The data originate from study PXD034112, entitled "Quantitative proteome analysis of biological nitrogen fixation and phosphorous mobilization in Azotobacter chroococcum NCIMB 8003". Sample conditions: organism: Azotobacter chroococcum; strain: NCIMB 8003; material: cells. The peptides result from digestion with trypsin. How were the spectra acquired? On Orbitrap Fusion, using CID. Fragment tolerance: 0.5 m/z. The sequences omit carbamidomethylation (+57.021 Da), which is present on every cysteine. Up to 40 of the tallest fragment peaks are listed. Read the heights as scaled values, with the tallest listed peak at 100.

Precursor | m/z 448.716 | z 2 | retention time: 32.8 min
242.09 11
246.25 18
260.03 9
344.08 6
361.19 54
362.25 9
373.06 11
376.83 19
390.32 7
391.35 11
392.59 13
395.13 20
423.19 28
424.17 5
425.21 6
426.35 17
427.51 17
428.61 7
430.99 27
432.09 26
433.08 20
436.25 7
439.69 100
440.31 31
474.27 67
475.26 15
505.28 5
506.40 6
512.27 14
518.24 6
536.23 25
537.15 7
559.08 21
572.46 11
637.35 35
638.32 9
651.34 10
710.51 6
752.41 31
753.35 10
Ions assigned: 246.25 -> y2 +AR; 361.19 -> y3 +D; 474.27 -> y4 +L; 637.35 -> y5 +Y; 752.41 -> y6 +D; 376.83 -> y6 2+; 260.03 -> b3 +GSD; 423.19 -> b4 +Y; 536.23 -> b5 +L; 651.34 -> b6 +D; 242.09 -> b3-H2O; 518.24 -> b5-H2O; 395.13 -> a4; 439.69 -> p-H2O 2+; 362.25 -> y3 isotope; 424.17 -> b4 isotope; 475.26 -> y4 isotope; 537.15 -> b5 isotope; 638.32 -> y5 isotope; 753.35 -> y6 isotope
Potential peptides:
#1 GSDYLDAR (high)
Modified residues: none
Calculated monoisotopic mass: 895.4036 Da
Matched intensity: 64%
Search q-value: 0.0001
Residues whose order the peaks leave open: G1-S2, A7-R8